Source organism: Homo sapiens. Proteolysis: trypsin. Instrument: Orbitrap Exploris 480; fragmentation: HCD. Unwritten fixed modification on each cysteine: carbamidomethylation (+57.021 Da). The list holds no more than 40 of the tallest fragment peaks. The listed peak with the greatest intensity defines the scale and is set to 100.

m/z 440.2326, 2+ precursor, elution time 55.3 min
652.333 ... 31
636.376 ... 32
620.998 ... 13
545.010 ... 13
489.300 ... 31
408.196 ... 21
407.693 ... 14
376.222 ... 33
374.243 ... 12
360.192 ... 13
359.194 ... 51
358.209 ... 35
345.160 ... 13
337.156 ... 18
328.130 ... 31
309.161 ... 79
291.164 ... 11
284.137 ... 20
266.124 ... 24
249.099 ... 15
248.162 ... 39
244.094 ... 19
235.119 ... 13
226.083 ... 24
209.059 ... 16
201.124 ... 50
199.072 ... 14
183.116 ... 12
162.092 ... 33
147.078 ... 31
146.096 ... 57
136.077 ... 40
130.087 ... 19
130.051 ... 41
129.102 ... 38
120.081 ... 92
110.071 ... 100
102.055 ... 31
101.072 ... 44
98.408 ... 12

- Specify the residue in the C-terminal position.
  K (lysine).

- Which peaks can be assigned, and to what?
  248.16: y2 | 376.22: y3 | 636.38: y5 | 244.09: b2 | 129.10: y1-H2O | 130.09: y1-NH3 | 358.21: y3-H2O | 359.19: y3-NH3 | 226.08: b2-H2O | 102.06: a1 | 101.07: Q immonium | 120.08: F immonium

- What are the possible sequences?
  {"ENFLQTK": "95%"}

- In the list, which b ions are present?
  b2.

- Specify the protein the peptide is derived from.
  Large ribosomal subunit protein uL1m (MRPL1, Q9BYD6), residues 250 to 256.

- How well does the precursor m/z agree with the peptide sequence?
  Calc. m/z 440.2322, error +1.0 ppm.

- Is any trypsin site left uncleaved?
  None.